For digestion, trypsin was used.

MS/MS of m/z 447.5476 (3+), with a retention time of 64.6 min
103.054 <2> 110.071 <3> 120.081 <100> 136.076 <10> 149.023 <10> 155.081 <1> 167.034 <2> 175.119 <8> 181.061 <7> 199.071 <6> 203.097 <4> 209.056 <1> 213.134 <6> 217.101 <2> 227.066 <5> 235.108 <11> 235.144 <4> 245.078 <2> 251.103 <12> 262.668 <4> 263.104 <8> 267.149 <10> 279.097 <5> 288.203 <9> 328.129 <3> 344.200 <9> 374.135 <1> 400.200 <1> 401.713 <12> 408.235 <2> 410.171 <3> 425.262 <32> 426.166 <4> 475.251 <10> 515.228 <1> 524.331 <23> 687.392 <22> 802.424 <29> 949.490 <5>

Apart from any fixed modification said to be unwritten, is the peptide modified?
Negative.

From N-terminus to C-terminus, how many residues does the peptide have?
Peptide length = 10 residues.

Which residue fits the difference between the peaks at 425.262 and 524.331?
Peak-to-peak difference 99.069; matches valine (V), residue mass 99.068.

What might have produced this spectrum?
EDFFDYVHIR
Assignment confidence: 99%
Other contenders: none

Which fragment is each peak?
110.071 imm H
120.081 imm F
136.076 imm Y
175.119 y(1)
213.134 y(3)(2+)
227.066 b(2)-H2O
235.108 internal-DF-CO
245.078 b(2)
251.103 internal-DY-CO
262.668 y(4)(2+)
263.104 internal-DF
279.097 internal-DY
288.203 y(2)
344.200 y(5)(2+)
374.135 b(3)-H2O
400.200 internal-YVH
401.713 y(6)(2+)
408.235 y(3)-NH3
410.171 internal-DFF
425.262 y(3)
426.166 internal-FDY
475.251 y(7)(2+)
515.228 internal-DYVH
524.331 y(4)
687.392 y(5)
802.424 y(6)
949.490 y(7)